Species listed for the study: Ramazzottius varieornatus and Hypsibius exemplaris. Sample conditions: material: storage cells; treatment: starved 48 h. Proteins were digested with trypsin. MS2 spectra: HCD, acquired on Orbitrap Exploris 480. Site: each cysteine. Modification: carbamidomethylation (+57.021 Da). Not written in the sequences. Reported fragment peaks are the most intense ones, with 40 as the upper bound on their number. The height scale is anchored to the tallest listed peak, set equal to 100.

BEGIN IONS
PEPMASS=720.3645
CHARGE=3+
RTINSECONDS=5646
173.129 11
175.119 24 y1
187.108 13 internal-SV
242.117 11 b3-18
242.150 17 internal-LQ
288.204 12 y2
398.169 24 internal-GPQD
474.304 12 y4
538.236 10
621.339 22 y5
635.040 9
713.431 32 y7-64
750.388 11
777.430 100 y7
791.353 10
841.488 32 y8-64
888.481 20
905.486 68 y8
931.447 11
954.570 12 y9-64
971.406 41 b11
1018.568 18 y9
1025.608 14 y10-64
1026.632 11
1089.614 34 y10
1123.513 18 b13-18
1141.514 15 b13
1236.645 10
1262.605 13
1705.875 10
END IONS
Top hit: GTTGGAEGPQDVALQGVM[Oxidation]SVIR (confidence 90%)
Modified residues: oxidation on M18 | Formula: C89H151N27O33S | Mass error: +1.3 ppm | Share of listed intensity explained: 81% | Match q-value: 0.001 | Protein's organism: Ramazzottius varieornatus | Measured neutral mass: 2158.072 Da | Order taken from the database: G1-D11, G16-V17, S19-V20